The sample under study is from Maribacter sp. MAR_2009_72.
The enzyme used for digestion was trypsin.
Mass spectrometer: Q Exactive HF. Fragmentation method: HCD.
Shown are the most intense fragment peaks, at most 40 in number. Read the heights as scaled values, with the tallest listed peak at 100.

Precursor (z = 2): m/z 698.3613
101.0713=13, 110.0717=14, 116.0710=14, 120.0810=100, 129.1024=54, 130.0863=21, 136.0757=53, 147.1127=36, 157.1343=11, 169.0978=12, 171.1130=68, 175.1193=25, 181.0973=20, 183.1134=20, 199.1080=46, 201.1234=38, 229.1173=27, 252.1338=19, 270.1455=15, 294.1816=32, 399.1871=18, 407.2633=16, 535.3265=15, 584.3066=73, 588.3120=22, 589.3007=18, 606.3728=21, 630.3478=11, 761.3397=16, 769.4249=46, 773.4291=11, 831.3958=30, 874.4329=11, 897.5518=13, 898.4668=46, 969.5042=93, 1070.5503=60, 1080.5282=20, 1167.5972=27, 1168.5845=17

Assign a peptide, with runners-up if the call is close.
IDPTAEYAQIFK
Reliability: 99%

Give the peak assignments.
101.07 immonium Q | 120.08 immonium F | 129.10 y1-H2O+ | 130.09 y1-NH3+ | 136.08 immonium Y | 147.11 y1+ | 171.11 internal-PT-CO | 181.10 internal-PT-H2O | 199.11 internal-PT | 201.12 a2+ | 229.12 b2+ | 252.13 internal-PTA-H2O | 270.15 internal-PTA | 294.18 y2+ | 399.19 internal-PTAE | 407.26 y3+ | 535.33 y4+ | 584.31 y10++ | 769.42 y6+ | 898.47 y7+ | 969.50 y8+ | 1070.55 y9+ | 1167.60 y10+

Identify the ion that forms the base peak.
m/z: 120.0810 | Ion: immonium F | Description: the immonium ion of phenylalanine

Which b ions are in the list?
b2.

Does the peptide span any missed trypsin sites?
No site was missed.

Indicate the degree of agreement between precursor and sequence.
m/z calculated: 698.3614. Resulting error: -0.1 ppm.